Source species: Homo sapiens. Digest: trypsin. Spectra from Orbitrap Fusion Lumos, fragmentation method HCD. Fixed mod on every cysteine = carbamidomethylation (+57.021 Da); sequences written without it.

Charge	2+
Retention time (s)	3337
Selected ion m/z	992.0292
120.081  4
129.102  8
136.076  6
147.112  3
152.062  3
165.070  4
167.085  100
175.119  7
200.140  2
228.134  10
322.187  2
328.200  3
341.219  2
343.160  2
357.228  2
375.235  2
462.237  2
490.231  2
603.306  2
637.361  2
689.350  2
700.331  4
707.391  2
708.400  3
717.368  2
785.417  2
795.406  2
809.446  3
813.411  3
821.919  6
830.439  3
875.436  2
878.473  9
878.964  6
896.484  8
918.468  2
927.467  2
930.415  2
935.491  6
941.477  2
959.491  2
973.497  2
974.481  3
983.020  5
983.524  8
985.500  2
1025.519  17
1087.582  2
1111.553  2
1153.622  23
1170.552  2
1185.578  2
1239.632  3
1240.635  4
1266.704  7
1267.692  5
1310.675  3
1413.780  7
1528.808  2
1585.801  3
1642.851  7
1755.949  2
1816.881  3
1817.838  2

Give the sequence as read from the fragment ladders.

In neutral form, the 2+ precursor at m/z 992.0292 has a mass of 1982.044 Da.

Series: y; read from: C-terminus; start: water plus a proton (19.018):
y1 175.119: +156.101 = R
y? 637.361: +462.242 = an unassigned stretch
y? 708.400: +71.039 = A
y? 809.446: +101.046 = T
y? 896.484: +87.038 = S
y? 1025.519: +129.035 = E
y? 1153.622: +128.103 = K
y? 1266.704: +113.082 = L/I
y? 1413.780: +147.076 = F
y? 1528.808: +115.028 = D
y? 1642.851: +114.043 = tentatively N, or G + G
y? 1755.949: +113.098 = L/I
From the last y ion to the whole peptide (MH+): 227.10 = an unassigned stretch

Reading from the N-terminal end, the b series starts at a proton (1.007):
b2 228.134: +227.127 = possibly A + R, or L/I + N, or Q + V
b3 341.219: +113.085 = L/I
b? 717.368: +376.149 = an unassigned stretch
b? 830.439: +113.071 = L/I
b? 1087.582: +257.143 = possibly E + K, or R + T

These steps get as far as <227.127>L<114.043>DFLKESTA<462.242>R, leaving the gaps open. L is written for L/I.

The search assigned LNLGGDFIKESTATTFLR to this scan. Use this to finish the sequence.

The gap of 227.127 is LN, calculated 227.127.
The gap of 114.043 is GG, calculated 114.043.
The gap of 462.242 is TTFL, calculated 462.248.
Its calculated mass is 1982.047 Da, and the precursor gives 1982.044.

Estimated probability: 99%
Assignments:
1153.622 y10+
1025.519 y9+
228.134 b2+
878.473 y16++
896.484 y8+
983.524 precursor-NH3++
175.119 y1+
1266.704 y11+
1413.780 y12+
1642.851 y15+
821.919 y15++
935.491 y17++
983.020 precursor-H2O++
120.081 imm. F
700.331 b7-NH3+
813.411 b8-NH3+
1585.801 y14+
830.439 b8+
708.400 y6+
809.446 y7+
717.368 b7+
1528.808 y13+
1755.949 y16+
707.391 y12++
637.361 y5+
200.140 a2+
341.219 b3+
343.160 internal LGGD
1087.582 b10+